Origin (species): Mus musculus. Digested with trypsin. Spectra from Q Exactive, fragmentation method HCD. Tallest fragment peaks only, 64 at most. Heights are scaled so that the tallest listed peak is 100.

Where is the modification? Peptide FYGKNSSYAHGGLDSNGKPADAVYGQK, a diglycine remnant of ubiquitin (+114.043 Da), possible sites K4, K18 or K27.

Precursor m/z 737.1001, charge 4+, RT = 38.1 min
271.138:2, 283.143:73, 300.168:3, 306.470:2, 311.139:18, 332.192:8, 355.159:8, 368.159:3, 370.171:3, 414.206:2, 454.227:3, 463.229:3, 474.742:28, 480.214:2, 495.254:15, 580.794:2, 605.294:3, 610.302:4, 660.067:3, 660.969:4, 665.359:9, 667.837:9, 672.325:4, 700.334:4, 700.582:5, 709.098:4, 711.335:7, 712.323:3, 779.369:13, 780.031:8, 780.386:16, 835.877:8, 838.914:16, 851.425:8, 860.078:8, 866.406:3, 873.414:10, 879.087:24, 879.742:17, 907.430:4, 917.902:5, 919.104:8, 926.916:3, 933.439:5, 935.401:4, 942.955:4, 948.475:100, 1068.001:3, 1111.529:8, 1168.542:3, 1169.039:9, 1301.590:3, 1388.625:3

On the basis of y13++ at 667.837, y19++ at 942.955 and y22++ at 1111.529, the site that fits is K4, not K18. Fits K4, not K27: y9++ at 474.742, y7 at 780.386 and y9 at 948.475. The modification lies on K4, hence FYGK[GG]NSSYAHGGLDSNGKPADAVYGQK.

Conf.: 0.99
Marked peaks: 283.143 a2 | 300.168 internal GK[GG] | 311.139 b2 | 332.192 y3 | 355.159 internal PADA | 368.159 b3 | 414.206 internal GK[GG]N | 454.227 internal PADAV | 463.229 internal YGK[GG] | 474.742 y9++ | 495.254 y4 | 605.294 y18+++ | 610.302 b4 | 665.359 y6 | 667.837 y13++ | 700.334 y26++++ | 700.582 y26++++ isotope | 779.369 y23+++ | 780.386 y7 | 838.914 y17++ | 851.425 y8 | 860.078 y24+++ | 879.087 y25+++ | 907.430 y18++ | 933.439 y26+++ | 935.401 b17++ | 942.955 y19++ | 948.475 y9 | 1068.001 y21++ | 1111.529 y22++ | 1168.542 y23++ | 1169.039 y23++ isotope